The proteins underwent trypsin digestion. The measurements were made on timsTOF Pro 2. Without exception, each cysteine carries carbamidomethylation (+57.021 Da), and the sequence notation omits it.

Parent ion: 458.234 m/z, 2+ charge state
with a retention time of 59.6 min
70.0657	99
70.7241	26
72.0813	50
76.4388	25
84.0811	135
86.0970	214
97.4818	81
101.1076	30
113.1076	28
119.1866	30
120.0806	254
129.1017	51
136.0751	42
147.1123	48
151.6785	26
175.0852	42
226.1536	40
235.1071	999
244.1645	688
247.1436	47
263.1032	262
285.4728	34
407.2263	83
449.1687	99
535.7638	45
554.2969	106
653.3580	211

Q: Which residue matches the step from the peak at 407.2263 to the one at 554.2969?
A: The difference is 147.0706, which corresponds to phenylalanine (F), residue mass 147.0684.

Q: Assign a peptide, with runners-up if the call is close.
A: DFVFYPK
Probability: 99%

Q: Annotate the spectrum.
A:
m/z 70.0657: imm. P
m/z 72.0813: imm. V
m/z 84.0811: imm. K-17
m/z 101.1076: imm. K
m/z 120.0806: imm. F
m/z 129.1017: y1-18
m/z 136.0751: imm. Y
m/z 147.1123: y1
m/z 226.1536: y2-18
m/z 235.1071: a2
m/z 244.1645: y2
m/z 247.1436: internal-FV
m/z 263.1032: b2
m/z 407.2263: y3
m/z 554.2969: y4
m/z 653.3580: y5

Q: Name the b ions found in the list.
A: b2.

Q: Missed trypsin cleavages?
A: No.

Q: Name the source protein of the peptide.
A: Glutathione S-transferase (GSPATT00005873001, A0BZQ4), residues 114 to 120.

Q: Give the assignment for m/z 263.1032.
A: mz=263.1032; ion=b2; description=the first 2 residues (DF), charge 1+